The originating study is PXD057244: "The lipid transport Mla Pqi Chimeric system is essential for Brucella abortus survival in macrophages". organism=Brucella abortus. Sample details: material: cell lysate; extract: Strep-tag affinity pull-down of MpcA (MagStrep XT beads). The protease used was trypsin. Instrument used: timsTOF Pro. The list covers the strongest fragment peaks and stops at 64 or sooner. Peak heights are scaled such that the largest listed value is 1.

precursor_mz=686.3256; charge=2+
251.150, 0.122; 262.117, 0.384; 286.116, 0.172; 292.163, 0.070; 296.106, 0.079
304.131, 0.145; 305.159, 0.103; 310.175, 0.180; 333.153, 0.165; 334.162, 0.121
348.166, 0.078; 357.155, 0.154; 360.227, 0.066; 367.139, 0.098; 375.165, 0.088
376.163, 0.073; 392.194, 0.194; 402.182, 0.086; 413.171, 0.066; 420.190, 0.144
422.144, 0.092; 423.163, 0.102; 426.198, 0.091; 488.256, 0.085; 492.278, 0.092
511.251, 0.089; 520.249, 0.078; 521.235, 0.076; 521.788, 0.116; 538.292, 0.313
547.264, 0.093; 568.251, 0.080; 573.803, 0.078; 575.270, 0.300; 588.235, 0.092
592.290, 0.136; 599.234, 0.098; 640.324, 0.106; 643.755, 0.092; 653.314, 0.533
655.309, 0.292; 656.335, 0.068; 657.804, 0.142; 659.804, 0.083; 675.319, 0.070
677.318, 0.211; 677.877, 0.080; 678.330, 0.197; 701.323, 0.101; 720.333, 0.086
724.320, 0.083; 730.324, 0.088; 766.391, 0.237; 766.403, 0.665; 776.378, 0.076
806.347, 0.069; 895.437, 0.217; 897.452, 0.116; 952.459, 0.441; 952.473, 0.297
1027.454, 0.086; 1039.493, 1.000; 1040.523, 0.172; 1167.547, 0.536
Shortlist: {"GFGASGEIN[+0.9840]DLYK": "98%"}
Modifications: deamidation on N9
Formula: C61H90N14O22
Theoretical neutral mass: 1370.6354 Da
Precursor mass error: +0.9 ppm
Backbone bonds with an ion: 10 of 12
Protein: Transketolase (tkt, Q57BF3)
Neutral mass: 1370.637 Da
Stretches of unproven order: D10-L11, Y12-K13
Peak labels:
mz,ion
1039.493,y9
766.403,y6
1167.547,y11
653.314,y5
952.459,y8
262.117,b3
538.292,y4
575.270,y11-18^2
895.437,y7
677.318,parent-18^2
392.194,a5
310.175,y2
333.153,b4
420.190,b5
657.804,y12^2
305.159,a4
701.323,b8-18
588.235,b7-18
511.251,y9-18^2
402.182,b5-18
520.249,y9^2
292.163,y2-18